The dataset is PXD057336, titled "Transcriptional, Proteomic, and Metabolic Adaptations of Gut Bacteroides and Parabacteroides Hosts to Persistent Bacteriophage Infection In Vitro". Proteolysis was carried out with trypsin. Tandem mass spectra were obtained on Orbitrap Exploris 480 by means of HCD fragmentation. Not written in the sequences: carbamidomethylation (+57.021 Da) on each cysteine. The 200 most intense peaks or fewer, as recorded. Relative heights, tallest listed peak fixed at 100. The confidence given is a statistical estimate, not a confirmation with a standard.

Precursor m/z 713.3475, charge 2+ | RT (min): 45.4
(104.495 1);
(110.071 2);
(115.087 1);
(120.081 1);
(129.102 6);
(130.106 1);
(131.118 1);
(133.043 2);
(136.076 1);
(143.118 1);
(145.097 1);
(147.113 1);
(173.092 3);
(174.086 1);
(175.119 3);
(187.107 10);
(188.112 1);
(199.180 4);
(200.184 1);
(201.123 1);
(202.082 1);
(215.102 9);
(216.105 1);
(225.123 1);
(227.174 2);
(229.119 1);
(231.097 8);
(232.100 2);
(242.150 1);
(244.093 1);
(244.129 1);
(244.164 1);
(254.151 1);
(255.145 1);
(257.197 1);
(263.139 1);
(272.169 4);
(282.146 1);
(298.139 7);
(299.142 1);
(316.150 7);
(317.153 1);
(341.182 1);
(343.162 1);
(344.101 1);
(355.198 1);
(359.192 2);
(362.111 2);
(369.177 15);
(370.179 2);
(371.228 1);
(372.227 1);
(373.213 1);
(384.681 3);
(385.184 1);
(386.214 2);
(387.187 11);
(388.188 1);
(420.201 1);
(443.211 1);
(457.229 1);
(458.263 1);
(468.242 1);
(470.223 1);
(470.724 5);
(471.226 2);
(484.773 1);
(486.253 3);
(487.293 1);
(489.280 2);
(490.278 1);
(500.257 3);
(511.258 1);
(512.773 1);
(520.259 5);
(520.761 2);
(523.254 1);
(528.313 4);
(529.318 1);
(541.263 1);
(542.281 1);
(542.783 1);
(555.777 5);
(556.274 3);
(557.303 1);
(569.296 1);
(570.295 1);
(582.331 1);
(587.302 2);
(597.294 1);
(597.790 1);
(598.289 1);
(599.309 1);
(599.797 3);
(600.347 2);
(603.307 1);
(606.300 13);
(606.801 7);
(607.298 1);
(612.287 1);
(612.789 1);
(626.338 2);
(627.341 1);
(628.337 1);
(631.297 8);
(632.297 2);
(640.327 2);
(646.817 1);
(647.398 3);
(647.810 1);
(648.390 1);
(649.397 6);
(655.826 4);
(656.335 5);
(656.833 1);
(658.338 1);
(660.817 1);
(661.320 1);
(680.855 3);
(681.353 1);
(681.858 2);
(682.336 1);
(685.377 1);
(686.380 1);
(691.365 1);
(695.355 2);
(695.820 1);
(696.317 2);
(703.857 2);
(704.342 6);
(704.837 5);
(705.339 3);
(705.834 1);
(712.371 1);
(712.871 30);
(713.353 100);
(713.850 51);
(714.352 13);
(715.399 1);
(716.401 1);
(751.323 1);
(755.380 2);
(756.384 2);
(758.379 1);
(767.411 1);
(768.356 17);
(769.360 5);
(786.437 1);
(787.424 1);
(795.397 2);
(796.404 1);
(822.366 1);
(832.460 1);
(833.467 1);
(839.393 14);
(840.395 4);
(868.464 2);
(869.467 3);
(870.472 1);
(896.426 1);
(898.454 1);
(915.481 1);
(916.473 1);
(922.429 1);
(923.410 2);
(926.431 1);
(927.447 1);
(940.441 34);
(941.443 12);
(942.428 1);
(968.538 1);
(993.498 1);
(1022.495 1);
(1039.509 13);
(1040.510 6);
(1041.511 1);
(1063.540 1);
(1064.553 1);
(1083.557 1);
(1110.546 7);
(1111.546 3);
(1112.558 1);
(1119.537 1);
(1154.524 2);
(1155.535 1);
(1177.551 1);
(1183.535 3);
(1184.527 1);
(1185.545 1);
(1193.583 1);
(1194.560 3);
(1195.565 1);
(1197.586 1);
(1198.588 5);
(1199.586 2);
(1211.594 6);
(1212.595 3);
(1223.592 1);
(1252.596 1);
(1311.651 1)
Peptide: DVTAVTAHMNNPR [firm]
Theoretical neutral mass: 1424.6830 Da
Explained intensity: 46%
Cleavages seen: 11 of 12
Observed mass: 1424.680 Da
Residues the ladder does not order: D1-V2
Fragment matches:
175.119,y(1)
272.169,y(2)
386.214,y(3)
500.257,y(4)
631.297,y(5)
768.356,y(6)
384.681,y(6)(2+)
839.393,y(7)
420.201,y(7)(2+)
940.441,y(8)
470.724,y(8)(2+)
1039.509,y(9)
520.259,y(9)(2+)
1110.546,y(10)
555.777,y(10)(2+)
1211.594,y(11)
606.300,y(11)(2+)
215.102,b(2)
316.150,b(3)
387.187,b(4)
486.253,b(5)
587.302,b(6)
658.338,b(7)
795.397,b(8)
926.431,b(9)
1154.524,b(11)
255.145,y(2)-NH3
751.323,y(6)-NH3
822.366,y(7)-NH3
922.429,y(8)-H2O
923.410,y(8)-NH3
511.258,y(9)-H2O(2+)
1193.583,y(11)-H2O
1194.560,y(11)-NH3
597.294,y(11)-H2O(2+)
298.139,b(3)-H2O
369.177,b(4)-H2O
468.242,b(5)-H2O
569.296,b(6)-H2O
640.327,b(7)-H2O
187.107,a(2)
458.263,a(5)
704.342,precursor-H2O(2+)
145.097,TA-CO internal
173.092,TA internal
201.123,VT internal
371.228,VTAV internal
110.071,H immonium
188.112,a(2) 13C
216.105,b(2) 13C
299.142,b(3)-H2O 13C
317.153,b(3) 13C
370.179,b(4)-H2O 13C
385.184,y(6)(2+) 13C
388.188,b(4) 13C
471.226,y(8)(2+) 13C
520.761,y(9)(2+) 13C
556.274,y(10)(2+) 13C
570.295,b(6)-H2O 13C
597.790,y(11)-H2O(2+) 13C
598.289,y(11)-H2O(2+) 13C2
606.801,y(11)(2+) 13C
607.298,y(11)(2+) 13C2
632.297,y(5) 13C
769.360,y(6) 13C
796.404,b(8) 13C
840.395,y(7) 13C
941.443,y(8) 13C
1040.510,y(9) 13C
1041.511,y(9) 13C2
1111.546,y(10) 13C
1112.558,y(10) 13C2
1155.535,b(11) 13C
1195.565,y(11)-NH3 13C
1212.595,y(11) 13C
Likely co-fragmented peptide: NSCFEALDKKPD/2 at m/z 712.33, with b(2) 202.082, y(2) 231.097, y(3) 359.192, b(3) 362.111, y(6) 715.399, y(7) 786.437, y(8) 915.481